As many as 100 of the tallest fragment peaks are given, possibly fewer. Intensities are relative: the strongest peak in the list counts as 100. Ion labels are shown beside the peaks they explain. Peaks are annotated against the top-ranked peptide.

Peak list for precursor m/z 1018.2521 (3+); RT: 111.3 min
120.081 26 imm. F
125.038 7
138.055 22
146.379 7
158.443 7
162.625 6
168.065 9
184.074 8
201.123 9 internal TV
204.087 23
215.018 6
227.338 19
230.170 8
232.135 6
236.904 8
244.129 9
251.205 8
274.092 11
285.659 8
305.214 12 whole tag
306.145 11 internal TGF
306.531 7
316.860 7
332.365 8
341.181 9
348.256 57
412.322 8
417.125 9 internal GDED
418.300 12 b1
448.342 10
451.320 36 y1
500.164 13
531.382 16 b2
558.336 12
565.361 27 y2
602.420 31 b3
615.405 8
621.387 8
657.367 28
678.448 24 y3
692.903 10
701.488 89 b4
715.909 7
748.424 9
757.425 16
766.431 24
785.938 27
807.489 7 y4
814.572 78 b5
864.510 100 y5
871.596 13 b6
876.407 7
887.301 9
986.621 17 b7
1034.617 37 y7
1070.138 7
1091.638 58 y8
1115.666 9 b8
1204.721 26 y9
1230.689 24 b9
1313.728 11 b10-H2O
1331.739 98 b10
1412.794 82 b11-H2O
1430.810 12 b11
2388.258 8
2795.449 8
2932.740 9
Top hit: [TMTpro]-LIAVIGDEDTVTGFLLGGIGELNK[TMTpro] [0.99]
Modifications: a TMTpro tag on the N-terminus and a TMTpro tag on K24
Formula: C126[13C]14H232N28[15N]4O42
Monoisotopic mass: 3051.7353 Da
Error: -0.3 ppm
Explained intensity: 64%
Backbone bonds with an ion: 19 of 23
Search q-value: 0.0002
Protein: V-type proton ATPase subunit F (Atp6v1f, P50408)
Position in protein: 7-30
Taxon: Rattus norvegicus
Residues the ladder does not order: T12-L15, G18-I19

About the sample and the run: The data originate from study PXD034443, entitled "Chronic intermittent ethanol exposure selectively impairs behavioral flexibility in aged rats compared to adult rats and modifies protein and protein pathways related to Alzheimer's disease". Material from Rattus norvegicus was analysed. Experimental condition: material: hippocampus; time: young adult (8 weeks old at start); tmt mix: ethanol gavage and water gavage rats; fraction: 12. Digestion of the proteins employed trypsin. The instrument in this experiment was Q Exactive HF.